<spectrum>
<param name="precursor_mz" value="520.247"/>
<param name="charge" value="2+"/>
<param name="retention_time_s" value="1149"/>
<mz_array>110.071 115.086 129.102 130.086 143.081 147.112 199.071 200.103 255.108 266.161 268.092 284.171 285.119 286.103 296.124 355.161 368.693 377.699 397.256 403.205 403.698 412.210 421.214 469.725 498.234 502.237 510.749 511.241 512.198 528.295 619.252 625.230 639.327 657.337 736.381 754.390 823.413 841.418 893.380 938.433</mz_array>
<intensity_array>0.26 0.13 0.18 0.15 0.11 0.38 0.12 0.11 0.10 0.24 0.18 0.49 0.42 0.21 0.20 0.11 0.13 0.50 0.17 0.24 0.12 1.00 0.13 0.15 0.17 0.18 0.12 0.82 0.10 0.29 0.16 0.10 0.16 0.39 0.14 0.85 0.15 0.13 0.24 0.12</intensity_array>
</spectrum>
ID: TN(-17.03)SPEMIHK
How sure: likely, 75%
Observed mass: 1038.479 Da
Fragment assignments:
110.071 imm(H)
129.102 y1-H2O
130.086 y1-NH3
147.112 y1
199.071 b2
266.161 y2-H2O
268.092 b3-H2O
284.171 y2
286.103 b3
368.693 y6-H2O²⁺
377.699 y6²⁺
397.256 y3
412.210 y7-H2O²⁺
421.214 y7²⁺
469.725 y8²⁺
511.241 precursor-H2O²⁺
512.198 b5
528.295 y4
625.230 b6-H2O
639.327 y5-H2O
657.337 y5
736.381 y6-H2O
754.390 y6
823.413 y7-H2O
841.418 y7
893.380 b8
938.433 y8

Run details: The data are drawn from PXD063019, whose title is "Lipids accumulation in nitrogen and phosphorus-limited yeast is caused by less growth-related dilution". Species listed for the study: Yarrowia lipolytica and Rhodotorula toruloides. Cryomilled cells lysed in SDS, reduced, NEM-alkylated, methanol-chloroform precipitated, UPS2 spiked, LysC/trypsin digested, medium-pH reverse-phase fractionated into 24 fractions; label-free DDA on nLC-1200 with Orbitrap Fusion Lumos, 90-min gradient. The sample: strain: IFO0880; material: cells; method: label-free data-dependent acquisition, Orbitrap Fusion Lumos. Proteolysis was carried out with trypsin. These are HCD spectra.